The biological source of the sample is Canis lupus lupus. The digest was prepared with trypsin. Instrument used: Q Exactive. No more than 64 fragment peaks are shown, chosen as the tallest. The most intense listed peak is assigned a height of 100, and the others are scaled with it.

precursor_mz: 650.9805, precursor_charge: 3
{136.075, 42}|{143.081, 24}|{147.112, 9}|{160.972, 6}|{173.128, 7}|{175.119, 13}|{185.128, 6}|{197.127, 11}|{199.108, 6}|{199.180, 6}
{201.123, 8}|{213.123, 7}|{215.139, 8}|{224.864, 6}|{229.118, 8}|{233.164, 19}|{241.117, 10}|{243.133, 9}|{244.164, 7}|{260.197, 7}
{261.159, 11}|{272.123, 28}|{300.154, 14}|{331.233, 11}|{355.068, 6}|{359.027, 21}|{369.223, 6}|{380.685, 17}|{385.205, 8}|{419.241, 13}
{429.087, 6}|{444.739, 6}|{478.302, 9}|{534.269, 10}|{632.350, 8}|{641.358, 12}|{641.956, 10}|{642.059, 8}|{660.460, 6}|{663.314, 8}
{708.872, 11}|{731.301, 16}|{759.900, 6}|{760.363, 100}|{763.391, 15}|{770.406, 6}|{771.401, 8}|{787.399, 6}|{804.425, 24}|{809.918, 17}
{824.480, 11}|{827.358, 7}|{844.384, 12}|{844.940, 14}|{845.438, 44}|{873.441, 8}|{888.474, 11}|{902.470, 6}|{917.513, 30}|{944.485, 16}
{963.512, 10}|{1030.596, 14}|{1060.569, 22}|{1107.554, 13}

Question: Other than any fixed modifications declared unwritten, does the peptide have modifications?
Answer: Modifications to report: none.

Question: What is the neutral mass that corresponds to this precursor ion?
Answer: From (m/z − 1.00728) × 3 we get 1949.920 Da.

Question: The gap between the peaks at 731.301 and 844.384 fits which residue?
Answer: The observed gap, 113.083, agrees with the residue mass of leucine or isoleucine (L/I), 113.084.

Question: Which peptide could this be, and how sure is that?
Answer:
1. VEMENQIYAIPEDLMR | 99%

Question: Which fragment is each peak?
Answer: 760.36 = y6+, 136.08 = imm(Y), 380.69 = y6++, 731.30 = b6+, 944.49 = y8+, 419.24 = y3+, 1107.55 = y9+, 175.12 = y1+, 844.38 = b7+, 534.27 = y4+, 663.31 = y5+, 201.12 = a2+, 229.12 = b2+, 873.44 = y7+, 827.36 = b7-NH3+

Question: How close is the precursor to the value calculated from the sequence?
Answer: The calculated value is m/z 650.9815, and the resulting error is -1.5 ppm.

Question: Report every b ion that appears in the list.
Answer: b2, b6 and b7.